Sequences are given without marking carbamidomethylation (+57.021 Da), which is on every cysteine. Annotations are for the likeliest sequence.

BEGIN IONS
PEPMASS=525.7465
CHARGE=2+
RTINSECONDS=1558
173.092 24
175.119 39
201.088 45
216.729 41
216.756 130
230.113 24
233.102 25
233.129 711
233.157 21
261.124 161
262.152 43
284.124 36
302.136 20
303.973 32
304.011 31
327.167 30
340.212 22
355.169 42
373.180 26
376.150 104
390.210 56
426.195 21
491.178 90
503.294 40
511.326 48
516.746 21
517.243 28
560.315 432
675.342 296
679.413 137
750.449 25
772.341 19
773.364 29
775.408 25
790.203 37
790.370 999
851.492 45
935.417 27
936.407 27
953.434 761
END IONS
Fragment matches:
ion	m/z
y1	175.119
y2	262.152
y3	390.210
y4	503.294
y5	560.315
y6	675.342
y7	790.370
y8	953.434
b2	261.124
b3	376.150
b4	491.178
y3-NH3	373.180
y8-H2O	935.417
y8-NH3	936.407
a2	233.129
p-H2O++	516.746
Plausible peptides:
1) PYDDGLQSR [90%]
Modifications: none
Elemental formula: C44H67N13O17
Theoretical neutral mass: 1049.4778 Da
Precursor error: +0.6 ppm
Explained intensity: 80%
Observed mass: 1049.478 Da

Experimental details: Source organism: Danio rerio. The sample: material: photoreceptor outer segments (retina); genotype: bbs1 knockout; time: adult, 5 months; extract: sucrose gradient enriched outer segments. Enzyme used for proteolysis: trypsin. Instrument used: Q Exactive HF. Fragmentation used: HCD.